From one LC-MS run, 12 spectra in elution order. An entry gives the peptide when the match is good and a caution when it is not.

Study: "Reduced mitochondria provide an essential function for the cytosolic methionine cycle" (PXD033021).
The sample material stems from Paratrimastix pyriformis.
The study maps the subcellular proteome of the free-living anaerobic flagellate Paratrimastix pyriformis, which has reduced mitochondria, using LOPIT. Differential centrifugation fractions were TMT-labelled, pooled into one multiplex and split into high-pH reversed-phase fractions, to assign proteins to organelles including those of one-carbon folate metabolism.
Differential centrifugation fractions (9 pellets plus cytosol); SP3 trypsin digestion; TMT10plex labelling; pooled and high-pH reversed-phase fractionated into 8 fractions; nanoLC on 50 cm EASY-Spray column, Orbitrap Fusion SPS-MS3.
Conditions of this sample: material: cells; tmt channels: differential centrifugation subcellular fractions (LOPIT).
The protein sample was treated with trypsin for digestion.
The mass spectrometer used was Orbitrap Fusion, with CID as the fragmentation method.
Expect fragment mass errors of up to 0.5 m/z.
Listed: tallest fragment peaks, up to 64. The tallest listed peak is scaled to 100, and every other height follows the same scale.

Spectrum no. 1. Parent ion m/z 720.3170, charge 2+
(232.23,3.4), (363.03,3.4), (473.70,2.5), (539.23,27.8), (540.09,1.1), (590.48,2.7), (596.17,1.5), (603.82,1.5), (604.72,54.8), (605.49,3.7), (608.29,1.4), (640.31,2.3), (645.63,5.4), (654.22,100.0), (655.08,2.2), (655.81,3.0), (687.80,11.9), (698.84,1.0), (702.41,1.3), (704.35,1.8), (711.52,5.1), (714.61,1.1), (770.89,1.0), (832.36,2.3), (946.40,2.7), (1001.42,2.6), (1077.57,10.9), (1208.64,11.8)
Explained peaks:
232.23,y2 +VN
363.03,y3 +M
590.48,b3 +(tmt)-EC(cam)A
704.35,b4 +N
946.40,b6 +QN
1077.57,b7 +M
1208.64,b8 +M
711.52,p-H2O++
Proposed sequence: (tmt)-EC(cam)ANQNMMVN
ID confidence: 90%
PTMs: a TMT 6/10/11-plex tag on the N-terminus and carbamidomethylation on C2
Explained intensity: 16%
Order not shown by the fragments: E1-A3, Q5-N6, V9-N10

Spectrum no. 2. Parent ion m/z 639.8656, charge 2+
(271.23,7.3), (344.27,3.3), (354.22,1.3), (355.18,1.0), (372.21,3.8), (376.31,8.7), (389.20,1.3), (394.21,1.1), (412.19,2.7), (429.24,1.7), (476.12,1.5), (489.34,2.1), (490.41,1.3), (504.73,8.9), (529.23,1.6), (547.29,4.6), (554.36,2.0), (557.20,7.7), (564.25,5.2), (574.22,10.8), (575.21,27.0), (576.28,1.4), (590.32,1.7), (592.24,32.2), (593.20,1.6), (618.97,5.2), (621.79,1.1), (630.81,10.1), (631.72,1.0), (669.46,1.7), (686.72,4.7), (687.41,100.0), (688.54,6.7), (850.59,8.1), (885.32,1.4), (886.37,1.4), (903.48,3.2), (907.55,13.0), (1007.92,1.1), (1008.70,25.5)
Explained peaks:
376.31,y1 +K(tmt)
489.34,y2 +L
687.41,y4 +PT
850.59,y5 +Y
907.55,y6 +G
1008.70,y7 +T
504.73,y7++
554.36,y8++ +V
271.23,b3 +NGV
372.21,b4 +T
429.24,b5 +G
592.24,b6 +Y
903.48,b9 +PTL
412.19,b5-NH3
574.22,b6-H2O
575.21,b6-NH3
344.27,a4
564.25,a6
630.81,p-H2O++
576.28,b6-NH3 M+1
593.20,b6 M+1
688.54,y4 M+1
Proposed sequence: NGVTGYPTLK(tmt)
ID confidence: 99%
PTMs: a TMT 6/10/11-plex tag on K10
Explained intensity: 87%
Order not shown by the fragments: N1-G2, P7-T8

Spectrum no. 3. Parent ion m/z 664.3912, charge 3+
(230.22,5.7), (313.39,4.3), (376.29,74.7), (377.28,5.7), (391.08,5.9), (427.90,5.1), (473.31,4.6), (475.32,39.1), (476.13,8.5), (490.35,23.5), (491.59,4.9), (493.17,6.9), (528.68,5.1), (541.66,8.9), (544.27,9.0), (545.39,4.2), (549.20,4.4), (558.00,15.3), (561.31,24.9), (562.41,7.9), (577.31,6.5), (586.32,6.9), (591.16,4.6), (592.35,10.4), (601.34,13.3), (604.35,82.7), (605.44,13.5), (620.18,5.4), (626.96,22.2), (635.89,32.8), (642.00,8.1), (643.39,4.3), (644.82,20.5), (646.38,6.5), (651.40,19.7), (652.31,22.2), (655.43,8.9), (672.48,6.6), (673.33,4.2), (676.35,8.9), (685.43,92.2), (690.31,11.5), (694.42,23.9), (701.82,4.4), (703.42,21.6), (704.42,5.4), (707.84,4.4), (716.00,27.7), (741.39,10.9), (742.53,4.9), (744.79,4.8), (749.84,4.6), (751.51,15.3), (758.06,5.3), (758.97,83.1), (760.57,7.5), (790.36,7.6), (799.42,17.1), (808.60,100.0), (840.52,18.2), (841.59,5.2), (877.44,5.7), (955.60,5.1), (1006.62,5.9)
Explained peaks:
376.29,y1 +K(tmt)
475.32,y2 +V
604.35,y3 +E
703.42,y4 +V
790.36,y5 +S
877.44,y6 +S
1006.62,y7 +E
544.27,b2 +K(tmt)W
672.48,b3 +Q
558.00,b7++
601.34,b8++ +S
644.82,b9++ +S
694.42,b10++ +V
758.97,b11++ +E
808.60,b12++ +V
586.32,y3-H2O
651.40,y10-H2O++
655.43,b3-NH3
741.39,b4-H2O
592.35,b8-H2O++
635.89,b9-H2O++
799.42,b12-H2O++
685.43,b10-H2O++ or y4-H2O
377.28,y1 M+1
476.13,y2 M+1
545.39,b2 M+1
605.44,y3 M+1
704.42,y4 M+1
742.53,b4-H2O M+1
Proposed sequence: K(tmt)WQSLIESSVEVK(tmt)
ID confidence: 75%
Could also be: (tmt)-KWQSLIESSVEVK(tmt) - 20%
The doubt is over which residue is modified.

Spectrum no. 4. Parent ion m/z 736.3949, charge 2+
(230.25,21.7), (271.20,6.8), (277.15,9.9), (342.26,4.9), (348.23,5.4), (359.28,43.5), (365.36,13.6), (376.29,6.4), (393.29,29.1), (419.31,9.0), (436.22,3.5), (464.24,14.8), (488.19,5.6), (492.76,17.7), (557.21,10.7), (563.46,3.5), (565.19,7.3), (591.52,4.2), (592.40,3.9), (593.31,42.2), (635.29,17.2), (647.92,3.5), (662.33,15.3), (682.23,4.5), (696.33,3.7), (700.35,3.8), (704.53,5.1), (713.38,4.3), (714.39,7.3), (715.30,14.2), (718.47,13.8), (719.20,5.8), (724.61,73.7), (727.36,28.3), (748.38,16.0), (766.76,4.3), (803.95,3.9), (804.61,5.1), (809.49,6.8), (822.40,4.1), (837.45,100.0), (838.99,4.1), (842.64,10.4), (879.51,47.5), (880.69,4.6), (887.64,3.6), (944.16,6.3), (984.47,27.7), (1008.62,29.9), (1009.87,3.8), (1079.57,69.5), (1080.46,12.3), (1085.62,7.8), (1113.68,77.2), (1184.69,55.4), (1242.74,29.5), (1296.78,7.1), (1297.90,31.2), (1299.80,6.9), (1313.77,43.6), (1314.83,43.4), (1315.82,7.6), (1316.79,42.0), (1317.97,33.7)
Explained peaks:
359.28,y3 +AIR
488.19,y4 +Q(deam)
635.29,y5 +F
748.38,y6 +I
879.51,y7 +M
1008.62,y8 +E
1079.57,y9 +A
393.29,b1 +(tmt)-Y
464.24,b2 +A
593.31,b3 +E
724.61,b4 +M
837.45,b5 +I
984.47,b6 +F
1113.68,b7 +Q(deam)
1184.69,b8 +A
1297.90,b9 +I
271.20,y2-NH3
342.26,y3-NH3
365.36,a1
436.22,a2
696.33,a4
809.49,a5
1085.62,a7
727.36,p-H2O++
880.69,y7 M+1
1080.46,y9 M+1
Proposed sequence: (tmt)-YAEMIFQ(deam)AIR
ID confidence: 99%
PTMs: a TMT 6/10/11-plex tag on the N-terminus and deamidation on Q7
Explained intensity: 64%
Order not shown by the fragments: none

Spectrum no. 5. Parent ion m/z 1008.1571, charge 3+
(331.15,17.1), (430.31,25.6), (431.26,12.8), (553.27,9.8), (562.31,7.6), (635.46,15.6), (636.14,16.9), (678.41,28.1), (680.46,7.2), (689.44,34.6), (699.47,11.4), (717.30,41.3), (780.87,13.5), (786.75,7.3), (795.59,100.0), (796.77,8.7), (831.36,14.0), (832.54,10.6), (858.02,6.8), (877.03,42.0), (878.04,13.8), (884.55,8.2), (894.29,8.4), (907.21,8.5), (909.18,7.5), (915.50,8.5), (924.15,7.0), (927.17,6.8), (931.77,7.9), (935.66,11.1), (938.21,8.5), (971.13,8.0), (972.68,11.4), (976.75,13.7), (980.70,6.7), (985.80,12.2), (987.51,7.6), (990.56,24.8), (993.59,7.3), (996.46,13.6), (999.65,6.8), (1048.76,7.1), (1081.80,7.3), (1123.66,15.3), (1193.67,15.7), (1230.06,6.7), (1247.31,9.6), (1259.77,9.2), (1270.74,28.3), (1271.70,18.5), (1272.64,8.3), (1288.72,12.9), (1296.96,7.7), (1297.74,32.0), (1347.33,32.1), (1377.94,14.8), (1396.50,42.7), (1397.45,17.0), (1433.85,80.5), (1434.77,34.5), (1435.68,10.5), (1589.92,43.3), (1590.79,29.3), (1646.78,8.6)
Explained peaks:
430.31,y4
931.77,y9
1193.67,y11 +FD
1377.94,y13 +PS
689.44,y13++
1589.92,y15 +PD
795.59,y15++
877.03,y16++ +Y
678.41,b4
1123.66,b8
562.31,b8++
1270.74,b9 +F
636.14,b9++
1433.85,b10 +Y
915.50,b14++
1396.50,b23++
680.46,y13-H2O++
786.75,y15-H2O++
990.56,b7-H2O
331.15,y3 or a1
1271.70,b9 M+1
1434.77,b10 M+1
1590.79,y15 M+1
Proposed sequence: (tmt)-EVGYTQTDFYPDPSFDTTQ(deam)AVVVGR
ID confidence: 80%

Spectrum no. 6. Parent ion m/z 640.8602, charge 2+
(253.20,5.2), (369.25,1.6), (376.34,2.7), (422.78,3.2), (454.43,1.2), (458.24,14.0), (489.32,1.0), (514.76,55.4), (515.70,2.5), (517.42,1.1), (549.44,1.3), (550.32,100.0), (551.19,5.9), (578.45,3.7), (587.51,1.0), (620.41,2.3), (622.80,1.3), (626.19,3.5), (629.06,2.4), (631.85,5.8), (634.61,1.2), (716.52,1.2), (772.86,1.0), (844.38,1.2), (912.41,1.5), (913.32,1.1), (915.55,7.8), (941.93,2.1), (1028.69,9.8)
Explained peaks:
253.20,y2 +AY
915.55,b6
1028.69,b7 +L
631.85,p-H2O++
Proposed sequence: (tmt)-LMLQEALAY
ID confidence: 90%
PTMs: a TMT 6/10/11-plex tag on the N-terminus
Explained intensity: 12%
Order not shown by the fragments: L1-A6, A8-Y9

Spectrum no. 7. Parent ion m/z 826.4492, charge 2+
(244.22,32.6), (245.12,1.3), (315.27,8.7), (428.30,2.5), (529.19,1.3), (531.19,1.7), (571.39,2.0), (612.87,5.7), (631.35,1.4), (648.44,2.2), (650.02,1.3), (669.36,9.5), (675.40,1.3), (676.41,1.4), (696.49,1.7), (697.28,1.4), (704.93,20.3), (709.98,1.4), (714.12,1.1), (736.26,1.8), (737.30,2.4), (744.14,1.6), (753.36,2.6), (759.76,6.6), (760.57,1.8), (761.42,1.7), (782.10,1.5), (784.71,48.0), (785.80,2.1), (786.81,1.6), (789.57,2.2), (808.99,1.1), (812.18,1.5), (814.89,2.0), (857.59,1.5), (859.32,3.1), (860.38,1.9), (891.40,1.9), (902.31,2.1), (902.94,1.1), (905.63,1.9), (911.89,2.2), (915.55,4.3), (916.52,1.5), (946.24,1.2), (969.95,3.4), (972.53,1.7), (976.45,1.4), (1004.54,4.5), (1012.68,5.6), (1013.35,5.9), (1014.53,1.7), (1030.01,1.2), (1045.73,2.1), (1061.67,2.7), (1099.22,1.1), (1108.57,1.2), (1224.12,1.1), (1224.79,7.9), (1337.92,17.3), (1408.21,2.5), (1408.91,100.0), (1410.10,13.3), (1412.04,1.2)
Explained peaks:
244.22,y2 +PQ
315.27,y3 +A
428.30,y4 +L
1004.54,b7
1061.67,b8 +G
1224.79,b9 +Y
1337.92,b10 +L
1408.91,b11 +A
1410.10,b11 M+1
Proposed sequence: (tmt)-AFLDSQLGYLAPQ
ID confidence: 99%
PTMs: a TMT 6/10/11-plex tag on the N-terminus
Explained intensity: 51%
Order not shown by the fragments: A1-L7, P12-Q13

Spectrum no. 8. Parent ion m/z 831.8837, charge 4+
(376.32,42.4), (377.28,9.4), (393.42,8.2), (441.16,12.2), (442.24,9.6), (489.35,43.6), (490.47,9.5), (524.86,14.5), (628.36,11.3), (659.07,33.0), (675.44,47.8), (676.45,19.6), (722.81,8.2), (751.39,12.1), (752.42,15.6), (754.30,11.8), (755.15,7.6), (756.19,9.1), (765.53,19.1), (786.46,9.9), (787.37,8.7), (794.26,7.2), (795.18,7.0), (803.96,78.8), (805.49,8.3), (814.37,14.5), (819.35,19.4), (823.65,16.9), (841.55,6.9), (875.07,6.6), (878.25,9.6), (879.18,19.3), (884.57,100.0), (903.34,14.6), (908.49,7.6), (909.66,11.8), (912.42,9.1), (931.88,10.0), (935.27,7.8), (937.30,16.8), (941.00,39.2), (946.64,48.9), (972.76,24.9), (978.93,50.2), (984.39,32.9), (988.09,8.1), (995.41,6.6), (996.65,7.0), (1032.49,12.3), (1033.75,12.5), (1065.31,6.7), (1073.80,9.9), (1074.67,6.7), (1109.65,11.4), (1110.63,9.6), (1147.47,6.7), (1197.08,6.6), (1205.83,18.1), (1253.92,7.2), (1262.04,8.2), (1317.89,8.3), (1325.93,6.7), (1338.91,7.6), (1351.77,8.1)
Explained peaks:
376.32,y1 +K(tmt)
489.35,y2 +L
675.44,y3 +W
909.66,y14++
1073.80,y18++
628.36,b4
903.34,b6 +C(cam)D
1032.49,b7 +E
786.46,y4-NH3 or y12++
377.28,y1 M+1
490.47,y2 M+1
676.45,y3 M+1
Proposed sequence: (tmt)-DIGIC(cam)DEFGDGVMDGSTEGGEIQWLK(tmt) + a calcium ion in place of two protons (+37.947 Da) (site open)
ID confidence: 40%

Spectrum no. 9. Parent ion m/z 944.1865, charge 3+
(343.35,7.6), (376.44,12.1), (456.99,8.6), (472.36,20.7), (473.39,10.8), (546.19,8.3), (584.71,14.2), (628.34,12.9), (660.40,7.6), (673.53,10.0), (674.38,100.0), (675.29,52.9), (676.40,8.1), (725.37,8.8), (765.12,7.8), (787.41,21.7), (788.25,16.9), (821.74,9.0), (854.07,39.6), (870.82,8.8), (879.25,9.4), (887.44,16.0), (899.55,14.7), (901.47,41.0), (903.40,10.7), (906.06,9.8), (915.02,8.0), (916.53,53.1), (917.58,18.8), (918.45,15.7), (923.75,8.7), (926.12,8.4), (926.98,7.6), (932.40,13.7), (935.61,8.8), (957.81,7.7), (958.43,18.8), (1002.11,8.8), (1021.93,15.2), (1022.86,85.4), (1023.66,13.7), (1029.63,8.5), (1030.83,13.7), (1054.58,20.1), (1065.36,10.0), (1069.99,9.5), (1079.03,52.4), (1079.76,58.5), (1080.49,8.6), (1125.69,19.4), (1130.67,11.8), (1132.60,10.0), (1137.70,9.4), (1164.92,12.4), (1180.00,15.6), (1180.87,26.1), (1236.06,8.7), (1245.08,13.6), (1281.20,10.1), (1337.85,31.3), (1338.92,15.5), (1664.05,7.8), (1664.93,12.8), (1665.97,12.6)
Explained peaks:
376.44,y1 +K(tmt)
674.38,y4 +PSN
787.41,y5 +L
916.53,y6 +E
1029.63,y7 +L
915.02,y14++
1180.00,y19++
343.35,b1 +(tmt)-L
472.36,b2 +E
1130.67,b8
1664.05,b13
901.47,b14++ +H
957.81,b15++ +L
1021.93,b16++ +E
1079.03,b17++ +L
899.55,y6-NH3
906.06,y14-H2O++
675.29,y4 M+1
917.58,y6 M+1
Proposed sequence: (tmt)-LEPFTLAEGFTLDHLELPSNK(tmt) picked at isotope +1
ID confidence: 99%
PTMs: a TMT 6/10/11-plex tag on the N-terminus and a TMT 6/10/11-plex tag on K21
Explained intensity: 41%
Order not shown by the fragments: P3-A7, G9-D13, P18-N20

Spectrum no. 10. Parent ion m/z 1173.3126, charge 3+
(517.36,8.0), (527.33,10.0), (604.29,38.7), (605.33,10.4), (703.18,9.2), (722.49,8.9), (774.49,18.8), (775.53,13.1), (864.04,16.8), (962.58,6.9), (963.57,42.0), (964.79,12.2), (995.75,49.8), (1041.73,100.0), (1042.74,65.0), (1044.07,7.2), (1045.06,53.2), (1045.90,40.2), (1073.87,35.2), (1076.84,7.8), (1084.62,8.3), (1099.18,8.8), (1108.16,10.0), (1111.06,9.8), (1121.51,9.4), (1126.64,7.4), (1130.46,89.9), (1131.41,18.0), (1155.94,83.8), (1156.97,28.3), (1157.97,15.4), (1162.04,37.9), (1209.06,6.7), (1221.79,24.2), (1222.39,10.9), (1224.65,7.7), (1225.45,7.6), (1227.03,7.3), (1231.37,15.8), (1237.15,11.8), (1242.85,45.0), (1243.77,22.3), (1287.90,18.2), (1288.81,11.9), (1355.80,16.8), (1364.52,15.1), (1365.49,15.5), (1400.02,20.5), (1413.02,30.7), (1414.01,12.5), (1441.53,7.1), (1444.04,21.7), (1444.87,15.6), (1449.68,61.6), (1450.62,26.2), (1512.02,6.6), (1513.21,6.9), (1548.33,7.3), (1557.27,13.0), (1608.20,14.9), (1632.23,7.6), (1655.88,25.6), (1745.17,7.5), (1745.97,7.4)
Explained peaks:
517.36,y4
604.29,y5 +S
774.49,y7 +AV
1041.73,y10 +PGL
1155.94,y11 +N
1242.85,y12 +S
1355.80,y13 +L
1413.02,y14 +G
1512.02,y15 +V
527.33,b3 +(tmt)-ALI
963.57,b7
1287.90,b10 +PQV
1444.04,b12 +GV
722.49,b12++
1632.23,b14 +TS
1745.17,b15 +L
1044.07,b18-H2O++
605.33,y5 M+1
1042.74,y10 M+1
1156.97,y11 M+1
1243.77,y12 M+1
1288.81,b10 M+1
1414.01,y14 M+1
1444.87,b12 M+1
1513.21,y15 M+1
Proposed sequence: (tmt)-ALIESGYPQVGVTSLNM(ox)VGLSNPGLAVSQTLR picked at isotope +1
ID confidence: 85%
PTMs: a TMT 6/10/11-plex tag on the N-terminus and oxidation on M17
Explained intensity: 46%
Order not shown by the fragments: A1-I3, E4-Y7, P8-V10, G11-V12, T13-S14, N16-M17, P23-L25, A26-V27, Q29-R32

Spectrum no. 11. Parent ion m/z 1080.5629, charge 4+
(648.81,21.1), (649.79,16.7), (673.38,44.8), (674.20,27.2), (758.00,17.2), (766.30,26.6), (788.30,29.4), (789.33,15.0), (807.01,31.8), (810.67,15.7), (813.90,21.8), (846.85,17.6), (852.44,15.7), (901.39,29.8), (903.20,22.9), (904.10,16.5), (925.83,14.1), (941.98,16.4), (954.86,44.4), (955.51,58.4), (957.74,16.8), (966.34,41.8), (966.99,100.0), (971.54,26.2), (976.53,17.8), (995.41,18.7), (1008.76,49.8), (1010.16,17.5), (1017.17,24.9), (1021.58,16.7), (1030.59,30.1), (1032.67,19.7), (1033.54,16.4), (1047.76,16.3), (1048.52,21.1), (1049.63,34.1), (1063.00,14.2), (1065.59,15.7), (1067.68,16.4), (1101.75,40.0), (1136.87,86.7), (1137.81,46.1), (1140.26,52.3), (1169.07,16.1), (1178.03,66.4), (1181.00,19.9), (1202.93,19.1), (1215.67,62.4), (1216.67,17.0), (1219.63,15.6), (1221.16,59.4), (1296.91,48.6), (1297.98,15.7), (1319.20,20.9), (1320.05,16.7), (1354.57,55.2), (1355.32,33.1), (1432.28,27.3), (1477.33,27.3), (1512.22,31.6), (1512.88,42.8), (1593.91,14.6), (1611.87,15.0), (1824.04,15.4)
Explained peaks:
673.38,y4
788.30,y5 +D
901.39,y6 +L
1296.91,y10
648.81,y10++
758.00,y12++ +FA
1611.87,y13 +P
1065.59,b7
1101.75,b17++
1136.87,b18++ +A
1221.16,b20++ +PA
846.85,b21+++ +P
1319.20,b22++ +V
1354.57,b23++ +A
1512.22,b26++ +PFA
1140.26,b30+++
1178.03,b31+++ +L
1824.04,b32++ +D
1593.91,y13-H2O
1048.52,b7-NH3
1008.76,b26+++ or b15++
789.33,y5 M+1
1297.98,y10 M+1
Proposed sequence: (tmt)-FIALFN(deam)EFHADHDLDDAAPAPVAPFAPAVQLDPAEK(tmt)
ID confidence: 70%
Could also be: (tmt)-FIALFNEFHADHDLDDAAPAPVAPFAPAVQLDPAEK(tmt) picked at isotope +1 - 10%

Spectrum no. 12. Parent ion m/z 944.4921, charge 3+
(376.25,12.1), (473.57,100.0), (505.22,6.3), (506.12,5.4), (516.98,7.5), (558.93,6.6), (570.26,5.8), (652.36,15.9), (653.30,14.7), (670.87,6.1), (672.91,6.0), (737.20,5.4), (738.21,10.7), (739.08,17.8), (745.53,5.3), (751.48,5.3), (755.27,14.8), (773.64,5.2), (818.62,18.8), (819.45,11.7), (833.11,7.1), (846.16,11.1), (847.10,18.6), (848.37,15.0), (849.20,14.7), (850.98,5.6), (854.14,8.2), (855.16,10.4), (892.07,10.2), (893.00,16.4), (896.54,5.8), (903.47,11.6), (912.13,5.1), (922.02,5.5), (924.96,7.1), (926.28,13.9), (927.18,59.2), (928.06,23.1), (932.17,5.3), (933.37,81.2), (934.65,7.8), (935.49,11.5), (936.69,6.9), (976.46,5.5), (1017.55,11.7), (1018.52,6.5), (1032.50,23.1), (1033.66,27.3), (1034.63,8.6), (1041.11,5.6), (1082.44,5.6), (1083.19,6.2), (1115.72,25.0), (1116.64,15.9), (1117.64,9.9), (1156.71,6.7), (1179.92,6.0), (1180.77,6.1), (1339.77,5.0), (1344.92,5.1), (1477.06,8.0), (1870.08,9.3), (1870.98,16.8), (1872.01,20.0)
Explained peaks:
376.25,y1 +K(tmt)
505.22,y2 +E
652.36,y3 +F
751.48,y4 +V
848.37,y5 +P
473.57,y6++ +P
1032.50,y7 +S
516.98,y7++
1339.77,y9 +C(cam)F
903.47,b7
1115.72,b9 +IV
1344.92,b11 +TQ
672.91,b11++
934.65,b15-H2O++
1116.64,b9 M+1
Proposed sequence: (tmt)-IDAGADMIVTQM(ox)C(cam)FSPPVFEK(tmt) picked at isotope +1
ID confidence: 90%
PTMs: a TMT 6/10/11-plex tag on the N-terminus, oxidation on M12, carbamidomethylation on C13 and a TMT 6/10/11-plex tag on K21
Explained intensity: 30%
Order not shown by the fragments: I1-M7, I8-V9, T10-Q11, C13-F14